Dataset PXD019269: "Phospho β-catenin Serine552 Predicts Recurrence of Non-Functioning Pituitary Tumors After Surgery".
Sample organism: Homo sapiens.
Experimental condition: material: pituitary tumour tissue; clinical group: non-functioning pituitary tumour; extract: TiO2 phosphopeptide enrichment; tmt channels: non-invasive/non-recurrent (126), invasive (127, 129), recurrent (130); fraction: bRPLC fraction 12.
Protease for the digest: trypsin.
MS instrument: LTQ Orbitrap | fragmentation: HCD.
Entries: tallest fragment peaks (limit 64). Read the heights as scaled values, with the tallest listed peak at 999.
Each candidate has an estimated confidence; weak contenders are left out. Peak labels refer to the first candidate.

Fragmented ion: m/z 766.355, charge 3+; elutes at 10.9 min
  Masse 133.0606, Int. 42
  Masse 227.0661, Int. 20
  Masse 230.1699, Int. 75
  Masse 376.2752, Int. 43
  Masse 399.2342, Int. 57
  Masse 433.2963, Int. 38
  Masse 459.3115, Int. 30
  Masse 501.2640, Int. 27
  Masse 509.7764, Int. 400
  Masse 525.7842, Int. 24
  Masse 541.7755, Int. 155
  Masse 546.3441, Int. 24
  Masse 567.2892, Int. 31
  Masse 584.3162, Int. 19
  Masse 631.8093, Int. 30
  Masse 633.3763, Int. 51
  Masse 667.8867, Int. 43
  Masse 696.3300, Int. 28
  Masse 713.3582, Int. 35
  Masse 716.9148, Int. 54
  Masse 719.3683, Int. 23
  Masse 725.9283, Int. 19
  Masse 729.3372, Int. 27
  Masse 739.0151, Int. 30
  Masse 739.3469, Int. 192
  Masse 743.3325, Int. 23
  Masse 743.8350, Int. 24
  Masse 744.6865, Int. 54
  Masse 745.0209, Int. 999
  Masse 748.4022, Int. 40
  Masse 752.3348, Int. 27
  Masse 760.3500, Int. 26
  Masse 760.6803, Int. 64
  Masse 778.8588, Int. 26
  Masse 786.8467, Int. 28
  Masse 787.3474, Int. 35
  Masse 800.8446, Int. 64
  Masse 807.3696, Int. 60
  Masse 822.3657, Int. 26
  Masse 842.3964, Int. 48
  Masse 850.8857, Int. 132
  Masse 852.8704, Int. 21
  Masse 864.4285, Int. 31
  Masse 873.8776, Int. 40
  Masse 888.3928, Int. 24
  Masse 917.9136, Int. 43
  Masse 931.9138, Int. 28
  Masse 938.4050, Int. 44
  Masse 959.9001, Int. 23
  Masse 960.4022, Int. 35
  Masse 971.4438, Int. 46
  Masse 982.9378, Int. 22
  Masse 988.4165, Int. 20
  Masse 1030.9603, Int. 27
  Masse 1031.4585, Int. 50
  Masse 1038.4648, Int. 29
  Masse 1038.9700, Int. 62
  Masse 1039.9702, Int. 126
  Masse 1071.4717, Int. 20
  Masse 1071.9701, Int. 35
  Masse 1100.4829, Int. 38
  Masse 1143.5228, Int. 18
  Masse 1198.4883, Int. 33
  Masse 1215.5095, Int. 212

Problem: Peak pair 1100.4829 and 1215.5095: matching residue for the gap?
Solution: The residue mass of aspartate (D) is 115.0269, which matches the gap of 115.0266.

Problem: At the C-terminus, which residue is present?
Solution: The residue is lysine (K).

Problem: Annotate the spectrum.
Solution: parent-CH4SO+++ = 745.0209, y7-CH4SO++ = 509.7764, b10+ = 1215.5095, y7++ = 541.7755, tag ion = 230.1699, parent-NH3+++ = 760.6803, b13++ = 800.8446, b3+ = 399.2342, y4-CH4SO+ = 633.3763, b7+ = 842.3964, b8+ = 971.4438, y1+ = 376.2752, y5-CH4SO+ = 748.4022, b9+ = 1100.4829, b6+ = 713.3582, b10-NH3+ = 1198.4883, b5-NH3+ = 567.2892, y2-CH4SO+ = 459.3115, b6-NH3+ = 696.3300, parent-H2O+++ = 760.3500, y3-CH4SO+ = 546.3441, b12++ iso1 = 743.8350, b12++ = 743.3325, b5+ = 584.3162

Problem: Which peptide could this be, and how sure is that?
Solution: RLEGQEEEEDNRDSSM[+15.9949]K[+229.1629]
Match confidence: 99%

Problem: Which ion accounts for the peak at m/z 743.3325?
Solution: mz=743.3325; ion=b12++; description=the first 12 residues (RLEGQEEEEDNR), charge 2+